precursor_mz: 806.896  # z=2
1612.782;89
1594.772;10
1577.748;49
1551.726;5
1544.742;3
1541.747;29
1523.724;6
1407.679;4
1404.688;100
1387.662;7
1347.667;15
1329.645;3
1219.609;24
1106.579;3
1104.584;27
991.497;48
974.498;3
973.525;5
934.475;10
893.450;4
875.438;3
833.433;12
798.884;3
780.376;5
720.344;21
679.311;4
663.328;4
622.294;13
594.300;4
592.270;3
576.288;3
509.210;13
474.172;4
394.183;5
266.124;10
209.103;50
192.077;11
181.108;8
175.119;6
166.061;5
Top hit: AHGQDLGTLGSC[+57.0215]LQR
Certainty: 0.99
Elemental formula: C65H109N23O23S
Calculated monoisotopic mass: 1611.7787 Da
Matched intensity: 82%
Backbone bonds with an ion: 12 of 14
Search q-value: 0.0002
Source protein: Collagen alpha-3(IV) chain (COL4A3, Q01955)
Protein positions: 1482-1496
Species: Homo sapiens
Measured neutral mass: 1611.777 Da
Interpreted peaks:
mz,ion
1404.688,y13
1612.782,parent
209.103,b2
991.497,y9
1541.747,y14
1104.584,y10
1219.609,y11
720.344,y6
1347.667,y12
622.294,b6
509.210,b5
833.433,y7
266.124,b3
934.475,y8
181.108,a2
1387.662,y13-NH3
175.119,y1
1523.724,y14-H2O
394.183,b4
594.300,a6
663.328,y5
679.311,b7
893.450,b9
576.288,y4
875.438,b9-H2O
1329.645,y12-H2O

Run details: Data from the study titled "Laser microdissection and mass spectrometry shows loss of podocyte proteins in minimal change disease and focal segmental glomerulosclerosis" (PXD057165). The origin of the sample is Homo sapiens. The sample: material: kidney glomeruli (laser-microdissected, FFPE biopsy); clinical group: minimal change disease. Digestion protease: trypsin. Run on Q Exactive.